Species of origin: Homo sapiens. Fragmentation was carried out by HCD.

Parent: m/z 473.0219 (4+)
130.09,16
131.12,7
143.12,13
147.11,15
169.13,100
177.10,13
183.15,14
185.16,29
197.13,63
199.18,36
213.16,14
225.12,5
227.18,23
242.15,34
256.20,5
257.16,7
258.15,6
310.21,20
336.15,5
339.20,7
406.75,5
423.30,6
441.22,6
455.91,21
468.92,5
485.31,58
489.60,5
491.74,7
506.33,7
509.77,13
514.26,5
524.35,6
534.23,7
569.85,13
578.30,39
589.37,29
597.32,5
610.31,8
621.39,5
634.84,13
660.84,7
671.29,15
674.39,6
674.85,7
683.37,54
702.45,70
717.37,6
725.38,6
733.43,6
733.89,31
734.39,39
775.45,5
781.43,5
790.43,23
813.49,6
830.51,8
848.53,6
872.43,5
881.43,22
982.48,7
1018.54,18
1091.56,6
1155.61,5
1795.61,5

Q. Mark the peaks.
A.
y1 +K	147.11
y4 +PLQ	485.31
y8	1018.54
y8^2	509.77
y9 +H	1155.61
y9^2	578.30
y10^2 +L	634.84
y11^2 +P	683.37
y11^3	455.91
y12^2 +T	733.89
y12^3	489.60
y13^2 +L	790.43
b2 +PV	197.13
b3 +I	310.21
b4 +L	423.30
b5 +T	524.35
b6 +P	621.39
b12^3	468.92
y1-NH3	130.09
y2-H2O	257.16
y2-NH3	258.15
y11-NH3^2	674.85
y12-NH3^2	725.38
y13-H2O^2	781.43
b5-H2O	506.33
a2	169.13
VI-CO internal	185.16
IL-CO internal	199.18
VI internal	213.16
IL internal	227.18
LQ internal	242.15
PLQ internal	339.20
FDRD internal	534.23
y12^2 iso1	734.39

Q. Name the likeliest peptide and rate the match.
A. PVILTPLHFDRDPLQK
Match confidence: 99%

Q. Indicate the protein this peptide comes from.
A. GMP synthase [glutamine-hydrolyzing] (GMPS, P49915), residues 612 to 627.

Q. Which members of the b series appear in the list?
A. b2, b3, b4, b5, b6 and b12.

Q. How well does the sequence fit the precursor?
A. m/z calculated: 473.0215. Resulting error: +0.8 ppm.